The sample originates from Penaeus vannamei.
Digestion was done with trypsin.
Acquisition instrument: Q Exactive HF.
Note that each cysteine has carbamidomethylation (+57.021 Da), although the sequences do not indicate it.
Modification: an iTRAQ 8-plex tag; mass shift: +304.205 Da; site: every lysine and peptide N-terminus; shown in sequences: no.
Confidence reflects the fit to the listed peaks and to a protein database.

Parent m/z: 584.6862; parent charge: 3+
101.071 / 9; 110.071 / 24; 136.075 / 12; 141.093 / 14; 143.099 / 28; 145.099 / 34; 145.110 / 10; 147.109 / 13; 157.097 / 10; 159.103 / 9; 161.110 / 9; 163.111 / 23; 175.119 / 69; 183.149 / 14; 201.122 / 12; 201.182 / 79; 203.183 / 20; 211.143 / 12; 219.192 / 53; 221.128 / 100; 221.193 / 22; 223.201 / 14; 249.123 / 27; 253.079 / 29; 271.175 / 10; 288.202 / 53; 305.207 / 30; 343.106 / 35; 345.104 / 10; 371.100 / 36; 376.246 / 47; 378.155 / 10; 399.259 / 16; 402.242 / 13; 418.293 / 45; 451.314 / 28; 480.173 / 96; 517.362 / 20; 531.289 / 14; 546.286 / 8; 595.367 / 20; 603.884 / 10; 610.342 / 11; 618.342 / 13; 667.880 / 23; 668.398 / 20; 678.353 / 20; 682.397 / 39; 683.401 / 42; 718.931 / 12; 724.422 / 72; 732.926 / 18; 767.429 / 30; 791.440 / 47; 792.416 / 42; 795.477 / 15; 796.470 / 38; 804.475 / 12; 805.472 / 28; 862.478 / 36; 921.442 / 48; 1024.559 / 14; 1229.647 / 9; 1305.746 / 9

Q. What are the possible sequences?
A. LVQKEEELR
Confidence: 0.99

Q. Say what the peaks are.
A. immonium Q (101.071); y_1 (175.119); y_2-NH3 (271.175); y_2 (288.202); b_1 (418.293); b_2 (517.362); y_4 (546.286); b_5-NH3++ (595.367); b_5++ (603.884); y_7++ (618.342); y_8++ (667.880); b_6++ (668.398); b_7++ (732.926)

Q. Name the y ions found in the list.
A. y1, y2, y4, y7 and y8.